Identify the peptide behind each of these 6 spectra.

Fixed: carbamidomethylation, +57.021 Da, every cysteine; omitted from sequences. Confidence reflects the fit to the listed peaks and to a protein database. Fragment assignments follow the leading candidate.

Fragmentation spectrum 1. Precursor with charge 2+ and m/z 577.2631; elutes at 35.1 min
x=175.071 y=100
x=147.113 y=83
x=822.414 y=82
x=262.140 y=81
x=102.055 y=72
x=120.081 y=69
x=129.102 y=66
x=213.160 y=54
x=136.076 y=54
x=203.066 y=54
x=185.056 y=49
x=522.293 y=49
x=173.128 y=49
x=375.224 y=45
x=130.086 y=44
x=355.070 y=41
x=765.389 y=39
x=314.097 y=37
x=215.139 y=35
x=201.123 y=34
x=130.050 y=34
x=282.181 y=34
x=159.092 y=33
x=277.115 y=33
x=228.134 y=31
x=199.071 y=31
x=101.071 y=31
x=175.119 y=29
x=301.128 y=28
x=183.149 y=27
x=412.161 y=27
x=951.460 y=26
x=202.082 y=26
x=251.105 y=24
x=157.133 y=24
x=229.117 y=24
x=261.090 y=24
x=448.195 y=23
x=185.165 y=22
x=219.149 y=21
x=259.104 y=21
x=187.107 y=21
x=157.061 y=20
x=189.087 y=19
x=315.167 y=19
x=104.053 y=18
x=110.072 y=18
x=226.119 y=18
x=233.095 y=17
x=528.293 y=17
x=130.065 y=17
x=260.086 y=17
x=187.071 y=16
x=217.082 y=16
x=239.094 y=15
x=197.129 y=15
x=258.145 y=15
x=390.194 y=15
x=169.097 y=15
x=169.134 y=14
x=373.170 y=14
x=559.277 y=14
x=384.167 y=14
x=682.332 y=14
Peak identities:
y(1) +K: 147.113
y(2) +D: 262.140
y(3) +I: 375.224
y(4) +F: 522.293
y(6) +GW: 765.389
y(7) +G: 822.414
y(8) +E: 951.460
b(2) +DS: 203.066
y(1)-18: 129.102
y(1)-17: 130.086
b(2)-18: 185.056
b(3)-18: 314.097
a(2): 175.071
int. GGW: 301.128
int. GGWF: 448.195
immonium E: 102.055
immonium F: 120.081
immonium W: 159.092
Interpretation: DSEGGWFIDK
Certainty: 99%

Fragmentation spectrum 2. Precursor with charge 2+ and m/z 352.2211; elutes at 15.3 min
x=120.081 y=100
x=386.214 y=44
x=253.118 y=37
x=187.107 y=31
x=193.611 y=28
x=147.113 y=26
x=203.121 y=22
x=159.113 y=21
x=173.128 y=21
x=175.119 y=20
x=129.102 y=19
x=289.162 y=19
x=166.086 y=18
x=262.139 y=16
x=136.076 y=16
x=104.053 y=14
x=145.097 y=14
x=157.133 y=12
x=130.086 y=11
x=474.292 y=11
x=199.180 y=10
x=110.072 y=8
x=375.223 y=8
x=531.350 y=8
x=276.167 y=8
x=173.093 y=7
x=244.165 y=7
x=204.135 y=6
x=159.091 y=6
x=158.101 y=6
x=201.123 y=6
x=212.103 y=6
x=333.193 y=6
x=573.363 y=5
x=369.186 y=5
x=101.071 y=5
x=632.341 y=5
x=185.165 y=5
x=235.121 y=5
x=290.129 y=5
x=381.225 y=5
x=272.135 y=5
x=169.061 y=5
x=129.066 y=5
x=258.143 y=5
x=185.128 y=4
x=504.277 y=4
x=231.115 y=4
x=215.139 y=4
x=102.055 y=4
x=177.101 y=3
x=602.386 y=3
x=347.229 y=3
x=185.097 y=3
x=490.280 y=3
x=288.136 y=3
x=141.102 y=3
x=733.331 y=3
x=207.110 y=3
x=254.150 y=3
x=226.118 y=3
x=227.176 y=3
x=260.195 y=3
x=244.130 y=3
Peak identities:
y(1) +K: 147.113
y(2) +L: 260.195
y(3) +S: 347.229
y(5) +AL: 531.350
y(6) +A: 602.386
b(2) +TA: 173.093
b(3) +A: 244.130
y(1)-18: 129.102
y(1)-17: 130.086
b(3)-18: 226.118
a(2): 145.097
Interpretation: TAALSLK
Certainty: 90%

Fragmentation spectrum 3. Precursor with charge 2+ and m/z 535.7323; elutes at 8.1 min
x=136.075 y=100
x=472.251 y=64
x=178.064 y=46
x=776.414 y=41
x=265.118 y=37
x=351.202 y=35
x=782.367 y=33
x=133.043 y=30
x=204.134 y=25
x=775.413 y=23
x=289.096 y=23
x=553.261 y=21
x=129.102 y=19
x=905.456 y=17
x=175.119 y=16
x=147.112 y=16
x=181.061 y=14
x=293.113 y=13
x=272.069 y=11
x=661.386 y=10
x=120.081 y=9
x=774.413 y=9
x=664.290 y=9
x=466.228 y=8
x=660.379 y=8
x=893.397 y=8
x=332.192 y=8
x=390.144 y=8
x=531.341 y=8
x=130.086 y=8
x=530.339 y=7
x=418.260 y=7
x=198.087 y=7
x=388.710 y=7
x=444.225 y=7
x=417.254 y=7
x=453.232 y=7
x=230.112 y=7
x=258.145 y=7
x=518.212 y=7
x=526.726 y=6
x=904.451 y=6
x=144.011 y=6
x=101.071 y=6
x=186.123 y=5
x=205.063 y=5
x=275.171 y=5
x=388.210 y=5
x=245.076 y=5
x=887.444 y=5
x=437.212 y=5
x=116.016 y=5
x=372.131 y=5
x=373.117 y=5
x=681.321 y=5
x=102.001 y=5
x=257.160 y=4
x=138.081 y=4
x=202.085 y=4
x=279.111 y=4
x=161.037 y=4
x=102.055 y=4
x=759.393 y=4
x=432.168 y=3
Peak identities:
y(1) +K: 147.112
y(2) +G: 204.134
y(3) +F: 351.202
y(4) +D: 466.228
y(5) +S: 553.261
y(6) +Q: 681.321
y(7) +T: 782.367
b(2) +CQ: 289.096
b(3) +T: 390.144
y(1)-18: 129.102
y(1)-17: 130.086
y(2)-18: 186.123
y(6)-17: 664.290
y(8)-17: 893.397
b(2)-17: 272.069
b(3)-18: 372.131
b(3)-17: 373.117
a(1): 133.043
precursor-18(2+): 526.726
immonium Q: 101.071
immonium F: 120.081
Interpretation: CQTQSDFGK
Certainty: 99%

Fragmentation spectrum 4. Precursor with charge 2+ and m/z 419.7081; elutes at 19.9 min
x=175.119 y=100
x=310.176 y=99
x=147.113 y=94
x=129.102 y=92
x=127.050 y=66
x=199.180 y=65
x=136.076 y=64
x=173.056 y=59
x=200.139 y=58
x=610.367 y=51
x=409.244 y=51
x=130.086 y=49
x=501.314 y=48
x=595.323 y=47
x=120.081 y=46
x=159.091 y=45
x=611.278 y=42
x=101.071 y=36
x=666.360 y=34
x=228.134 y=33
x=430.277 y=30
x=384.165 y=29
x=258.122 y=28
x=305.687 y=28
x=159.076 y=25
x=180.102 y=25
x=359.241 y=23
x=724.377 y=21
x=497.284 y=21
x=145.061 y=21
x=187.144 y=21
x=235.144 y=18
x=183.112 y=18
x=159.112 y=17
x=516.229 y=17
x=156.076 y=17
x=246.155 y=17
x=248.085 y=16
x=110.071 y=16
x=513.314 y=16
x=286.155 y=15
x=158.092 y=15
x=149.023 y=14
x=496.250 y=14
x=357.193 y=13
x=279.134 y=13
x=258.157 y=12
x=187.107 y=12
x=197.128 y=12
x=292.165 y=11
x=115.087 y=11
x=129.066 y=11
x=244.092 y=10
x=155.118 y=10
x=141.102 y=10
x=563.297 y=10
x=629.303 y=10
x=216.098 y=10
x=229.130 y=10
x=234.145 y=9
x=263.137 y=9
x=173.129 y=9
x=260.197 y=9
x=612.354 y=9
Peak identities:
y(1) +K: 147.113
y(2) +Y: 310.176
y(3) +V: 409.244
y(4) +W: 595.323
y(5) +A: 666.360
b(2) +GD: 173.056
b(3) +A: 244.092
y(1)-18: 129.102
y(1)-17: 130.086
y(2)-18: 292.165
a(2): 145.061
a(3): 216.098
int. AWV: 357.193
immonium Y: 136.076
immonium W: 159.091
Interpretation: GDAWVYK
Certainty: 99%

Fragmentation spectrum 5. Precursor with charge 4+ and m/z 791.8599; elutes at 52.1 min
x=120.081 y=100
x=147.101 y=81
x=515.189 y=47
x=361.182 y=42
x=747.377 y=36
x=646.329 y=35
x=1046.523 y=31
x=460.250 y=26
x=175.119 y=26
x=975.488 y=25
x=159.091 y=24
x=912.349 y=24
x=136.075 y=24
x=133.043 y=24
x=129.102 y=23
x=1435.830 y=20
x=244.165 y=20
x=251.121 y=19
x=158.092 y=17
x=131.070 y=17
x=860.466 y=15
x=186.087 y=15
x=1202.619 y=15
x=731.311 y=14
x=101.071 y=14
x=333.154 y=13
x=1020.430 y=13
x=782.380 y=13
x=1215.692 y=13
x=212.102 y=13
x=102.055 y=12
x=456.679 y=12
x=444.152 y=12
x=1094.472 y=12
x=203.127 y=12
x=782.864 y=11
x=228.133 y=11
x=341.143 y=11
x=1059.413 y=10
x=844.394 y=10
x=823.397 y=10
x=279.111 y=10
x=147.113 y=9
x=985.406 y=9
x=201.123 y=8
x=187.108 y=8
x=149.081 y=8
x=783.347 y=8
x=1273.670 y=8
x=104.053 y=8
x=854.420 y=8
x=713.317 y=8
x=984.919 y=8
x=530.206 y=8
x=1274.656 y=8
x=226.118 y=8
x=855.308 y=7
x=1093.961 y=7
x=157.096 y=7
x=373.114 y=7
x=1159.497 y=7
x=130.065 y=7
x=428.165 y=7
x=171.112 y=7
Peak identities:
y(1) +R: 175.119
y(3) +GE: 361.182
y(4) +V: 460.250
y(5) +W: 646.329
y(6) +T: 747.377
y(7) +L: 860.466
y(8) +D: 975.488
y(9) +A: 1046.523
y(11) +GV: 1202.619
b(3) +DPC: 373.114
b(4) +A: 444.152
b(5) +A: 515.189
b(9): 912.349
b(10) +F: 1059.413
y(1)-17: 158.092
int. GV-28: 129.102
int. GV: 157.096
int. VA: 171.112
int. PN: 212.102
int. VQ: 228.133
int. PNE: 341.143
immonium Q: 101.071
immonium E: 102.055
immonium F: 120.081
immonium C(cam): 133.043
immonium W: 159.091
Interpretation: DPCAAPNEGFCSAGVQTEAGVADLTWVGER
Certainty: 99%

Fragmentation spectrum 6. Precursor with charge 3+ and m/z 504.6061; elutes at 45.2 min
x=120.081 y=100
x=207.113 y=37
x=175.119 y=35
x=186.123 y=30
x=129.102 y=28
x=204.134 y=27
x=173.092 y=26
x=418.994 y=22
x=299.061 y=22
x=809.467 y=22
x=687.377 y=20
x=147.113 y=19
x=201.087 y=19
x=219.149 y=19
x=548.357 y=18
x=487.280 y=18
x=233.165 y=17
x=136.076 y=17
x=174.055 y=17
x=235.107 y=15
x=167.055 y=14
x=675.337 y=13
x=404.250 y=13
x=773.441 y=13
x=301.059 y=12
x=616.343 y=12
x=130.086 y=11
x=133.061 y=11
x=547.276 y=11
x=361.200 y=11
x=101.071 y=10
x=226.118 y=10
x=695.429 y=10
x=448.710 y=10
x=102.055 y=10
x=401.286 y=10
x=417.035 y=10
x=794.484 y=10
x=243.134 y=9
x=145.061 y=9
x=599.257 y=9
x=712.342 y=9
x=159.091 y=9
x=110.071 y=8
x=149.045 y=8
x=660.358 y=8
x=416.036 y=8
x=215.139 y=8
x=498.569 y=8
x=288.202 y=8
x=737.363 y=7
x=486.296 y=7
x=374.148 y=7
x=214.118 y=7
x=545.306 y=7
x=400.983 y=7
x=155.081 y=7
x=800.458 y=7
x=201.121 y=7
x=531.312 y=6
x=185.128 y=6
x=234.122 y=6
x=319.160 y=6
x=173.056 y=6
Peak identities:
y(1) +R: 175.119
y(4) +LQE: 545.306
y(5) +A: 616.343
y(6) +A: 687.377
y(7) +L: 800.458
b(3) +MQN: 374.148
b(5) +PQ: 599.257
b(6) +I: 712.342
immonium Q: 101.071
immonium E: 102.055
Interpretation: MQNPQILAALQER
Certainty: 90%

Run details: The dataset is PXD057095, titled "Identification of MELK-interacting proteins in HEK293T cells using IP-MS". The sample under study is from Homo sapiens. Experimental condition: strain: HEK293T; material: cell lysate; extract: anti-FLAG immunoprecipitate, 3×FLAG peptide eluate; time: 48 h after transfection. Proteins were proteolysed with trypsin. MS instrument: Q Exactive HF | fragmentation: HCD.